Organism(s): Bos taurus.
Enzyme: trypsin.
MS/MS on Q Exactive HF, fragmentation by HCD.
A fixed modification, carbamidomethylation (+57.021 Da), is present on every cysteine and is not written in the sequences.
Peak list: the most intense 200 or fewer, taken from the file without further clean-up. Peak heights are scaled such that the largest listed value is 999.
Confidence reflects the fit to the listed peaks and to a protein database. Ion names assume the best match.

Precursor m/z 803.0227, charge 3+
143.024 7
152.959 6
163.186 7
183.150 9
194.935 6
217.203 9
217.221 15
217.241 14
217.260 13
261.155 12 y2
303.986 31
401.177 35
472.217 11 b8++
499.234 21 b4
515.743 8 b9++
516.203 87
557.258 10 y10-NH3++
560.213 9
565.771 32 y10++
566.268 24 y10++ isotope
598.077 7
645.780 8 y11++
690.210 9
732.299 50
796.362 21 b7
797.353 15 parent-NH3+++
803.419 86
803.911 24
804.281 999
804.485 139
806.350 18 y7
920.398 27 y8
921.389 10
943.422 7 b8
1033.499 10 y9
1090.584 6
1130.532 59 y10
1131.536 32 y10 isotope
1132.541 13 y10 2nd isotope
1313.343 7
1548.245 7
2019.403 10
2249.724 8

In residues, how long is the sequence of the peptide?
The peptide has 21 residues.

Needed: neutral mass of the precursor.
Result 2406.046 Da; calc: (m/z − 1.00728) × 3.

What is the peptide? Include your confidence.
{"THIM[Oxidation]PAEFSSCPLNSDEDVNK": "firm"}

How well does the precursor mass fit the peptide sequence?
A theoretical m/z of 803.0229 puts the error at -0.2 ppm.

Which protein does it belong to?
Ester hydrolase C11orf54 homolog (Q2HJH3), residues 216 to 236 (other genes whose proteins hold it: 1).

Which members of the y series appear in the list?
y2, y7, y8, y9, y10 and y11.